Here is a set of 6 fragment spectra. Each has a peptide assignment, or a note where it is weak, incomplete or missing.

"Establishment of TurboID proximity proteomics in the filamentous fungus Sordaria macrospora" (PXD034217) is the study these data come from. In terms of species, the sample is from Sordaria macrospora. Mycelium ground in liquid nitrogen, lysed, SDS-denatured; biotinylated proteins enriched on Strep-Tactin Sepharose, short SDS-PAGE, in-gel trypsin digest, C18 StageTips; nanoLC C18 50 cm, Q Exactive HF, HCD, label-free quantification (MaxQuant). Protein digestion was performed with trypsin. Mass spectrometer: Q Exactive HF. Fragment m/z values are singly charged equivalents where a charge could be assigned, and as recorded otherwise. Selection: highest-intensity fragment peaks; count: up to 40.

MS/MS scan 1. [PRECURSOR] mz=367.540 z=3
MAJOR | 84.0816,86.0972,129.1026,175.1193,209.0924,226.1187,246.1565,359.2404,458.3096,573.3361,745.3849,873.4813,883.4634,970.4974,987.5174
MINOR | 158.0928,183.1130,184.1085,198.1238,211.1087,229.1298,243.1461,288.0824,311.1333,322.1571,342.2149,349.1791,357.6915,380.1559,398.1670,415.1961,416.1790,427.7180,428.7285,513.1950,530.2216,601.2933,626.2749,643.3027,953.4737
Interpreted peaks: 86.0972 -> immonium L/I, 359.2404 -> y3, 745.3849 -> y6, 175.1193 -> y1, 246.1565 -> y2, 458.3096 -> y4, 573.3361 -> y5, 873.4813 -> y7, 84.0816 -> immonium K-NH3, 987.5174 -> y8, 970.4974 -> y8-NH3, 229.1298 -> y2-NH3, 530.2216 -> int NKD[Carbamidomethyl]D, 643.3027 -> b5, 158.0928 -> y1-NH3, 626.2749 -> b5-NH3, 288.0824 -> int D[Carbamidomethyl]D, 243.1461 -> int NK, 322.1571 -> b5++, 416.1790 -> int KD[Carbamidomethyl]D, 428.7285 -> y7-NH3++, 342.2149 -> y3-NH3, 415.1961 -> int NKD[Carbamidomethyl], 211.1087 -> b2-NH3
Best hit: LNKD[Carbamidomethyl]DVLAR, 0.70

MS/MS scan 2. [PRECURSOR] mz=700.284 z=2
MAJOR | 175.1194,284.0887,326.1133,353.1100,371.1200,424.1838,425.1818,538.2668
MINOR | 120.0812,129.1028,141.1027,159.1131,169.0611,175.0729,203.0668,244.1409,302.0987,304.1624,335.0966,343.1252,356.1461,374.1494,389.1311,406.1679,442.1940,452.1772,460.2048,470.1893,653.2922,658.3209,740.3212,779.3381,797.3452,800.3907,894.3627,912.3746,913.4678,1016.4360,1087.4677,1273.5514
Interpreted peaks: 326.1133 -> y2, 175.1194 -> y1, 425.1818 -> y3, 371.1200 -> b4-H2O, 284.0887 -> b3-H2O, 538.2668 -> y4, 653.2922 -> y5, 797.3452 -> y7, 470.1893 -> b5-H2O, 169.0611 -> b2-H2O, 302.0987 -> b3, 912.3746 -> y8, 779.3381 -> y7-H2O, 389.1311 -> b4, 894.3627 -> y8-H2O, 175.0729 -> int DS-CO, 203.0668 -> int DS, 740.3212 -> y6
Best hit: EGDSVDGSDLVC[Trioxidation]R, 0.90
Intensity explained: 74% | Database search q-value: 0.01

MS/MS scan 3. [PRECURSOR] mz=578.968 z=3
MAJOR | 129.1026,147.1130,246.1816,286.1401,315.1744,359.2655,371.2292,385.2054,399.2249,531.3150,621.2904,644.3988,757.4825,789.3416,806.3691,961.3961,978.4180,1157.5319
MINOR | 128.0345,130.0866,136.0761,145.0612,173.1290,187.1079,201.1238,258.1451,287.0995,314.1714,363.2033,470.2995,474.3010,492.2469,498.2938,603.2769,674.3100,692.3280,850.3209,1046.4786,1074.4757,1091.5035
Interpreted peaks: 644.3988 -> y6, 978.4180 -> b8, 531.3150 -> y5, 286.1401 -> int D[Carbamidomethyl]L, 806.3691 -> b7, 246.1816 -> y2, 129.1026 -> y1-H2O, 757.4825 -> y7, 961.3961 -> b8-NH3, 399.2249 -> int D[Carbamidomethyl]LL, 147.1130 -> y1, 789.3416 -> b7-NH3, 359.2655 -> y3, 621.2904 -> b5, 692.3280 -> b6, 258.1451 -> int D[Carbamidomethyl]L-CO, 136.0761 -> immonium Y, 130.0866 -> y1-NH3, 1091.5035 -> b9, 363.2033 -> b3, 287.0995 -> int ND[Carbamidomethyl], 674.3100 -> b6-H2O, 492.2469 -> b4, 1074.4757 -> b9-NH3, 603.2769 -> b5-H2O
Best hit: KAYEEAND[Carbamidomethyl]LLGDIVK, 0.90
Intensity explained: 82% | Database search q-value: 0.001

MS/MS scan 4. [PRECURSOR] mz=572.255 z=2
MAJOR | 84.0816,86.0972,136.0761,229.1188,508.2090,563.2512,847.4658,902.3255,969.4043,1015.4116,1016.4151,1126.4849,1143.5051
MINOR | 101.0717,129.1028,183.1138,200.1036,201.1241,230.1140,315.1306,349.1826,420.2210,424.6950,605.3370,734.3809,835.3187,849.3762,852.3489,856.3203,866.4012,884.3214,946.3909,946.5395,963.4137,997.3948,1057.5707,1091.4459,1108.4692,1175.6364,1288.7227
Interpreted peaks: 1143.5051 -> precursor, 563.2512 -> precursor-H2O++, 969.4043 -> a7, 86.0972 -> immonium L/I, 84.0816 -> immonium K-NH3, 136.0761 -> immonium Y, 856.3203 -> a6, 963.4137 -> y7-NH3, 129.1028 -> y1-H2O, 849.3762 -> y6-NH3, 997.3948 -> b7, 884.3214 -> b6, 866.4012 -> y6, 424.6950 -> y6-H2O++
Best hit: YNLEYYLK, carrying a calcium ion in place of two protons (+37.947 Da) at an undetermined site, 0.40

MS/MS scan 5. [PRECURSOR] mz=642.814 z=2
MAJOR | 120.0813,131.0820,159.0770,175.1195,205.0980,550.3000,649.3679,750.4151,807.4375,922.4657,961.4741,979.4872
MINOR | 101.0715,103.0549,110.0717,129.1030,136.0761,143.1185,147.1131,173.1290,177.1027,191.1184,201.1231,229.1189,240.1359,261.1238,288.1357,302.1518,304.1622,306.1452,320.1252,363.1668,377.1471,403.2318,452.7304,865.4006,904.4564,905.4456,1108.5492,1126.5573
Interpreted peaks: 120.0813 -> immonium F, 979.4872 -> y9, 922.4657 -> y8, 807.4375 -> y7, 550.3000 -> y4, 131.0820 -> a2, 159.0770 -> b2, 175.1195 -> y1, 649.3679 -> y5, 961.4741 -> y9-H2O, 205.0980 -> int FG, 750.4151 -> y6, 1126.5573 -> y10, 304.1622 -> y2, 177.1027 -> int FG-CO, 403.2318 -> y3, 173.1290 -> int TV-CO, 1108.5492 -> y10-H2O, 201.1231 -> int TV, 229.1189 -> int VE, 306.1452 -> b3, 288.1357 -> b3-H2O, 452.7304 -> y8-H2O++, 904.4564 -> y8-H2O, 905.4456 -> y8-NH3, 377.1471 -> int FGN[Deamidated]G, 320.1252 -> int FGN[Deamidated], 363.1668 -> b4
Best hit: SAFGN[Deamidated]GTVFVER, 0.99
Intensity explained: 93% | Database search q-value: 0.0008

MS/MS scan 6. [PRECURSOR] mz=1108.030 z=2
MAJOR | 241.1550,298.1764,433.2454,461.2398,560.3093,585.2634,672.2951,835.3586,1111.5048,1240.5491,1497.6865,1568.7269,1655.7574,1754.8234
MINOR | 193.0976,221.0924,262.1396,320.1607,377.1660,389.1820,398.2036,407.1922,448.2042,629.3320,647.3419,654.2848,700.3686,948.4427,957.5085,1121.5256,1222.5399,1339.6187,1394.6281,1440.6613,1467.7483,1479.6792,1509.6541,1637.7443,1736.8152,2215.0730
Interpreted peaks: 298.1764 -> b3, 461.2398 -> b4, 1655.7574 -> y15, 1497.6865 -> y13, 672.2951 -> y6, 560.3093 -> b5, 241.1550 -> b2, 1754.8234 -> y16, 1568.7269 -> y14, 835.3586 -> y7, 1240.5491 -> y10, 433.2454 -> a4, 1111.5048 -> y9, 585.2634 -> y5, 948.4427 -> y8, 1339.6187 -> y11, 1440.6613 -> y12, 1637.7443 -> y15-H2O, 262.1396 -> y2, 700.3686 -> b7-H2O, 629.3320 -> b6-H2O, 448.2042 -> y4, 1479.6792 -> y13-H2O, 647.3419 -> b6, 1736.8152 -> y16-H2O, 1222.5399 -> y10-H2O, 957.5085 -> b10-H2O, 221.0924 -> int GY, 377.1660 -> y3, 193.0976 -> int GY-CO, 320.1607 -> int VGY, 407.1922 -> int GYVS, 654.2848 -> y6-H2O
Best hit: [Formyl]-LVGYVSAGTVEYLYSHADDK, 0.90
Intensity explained: 96% | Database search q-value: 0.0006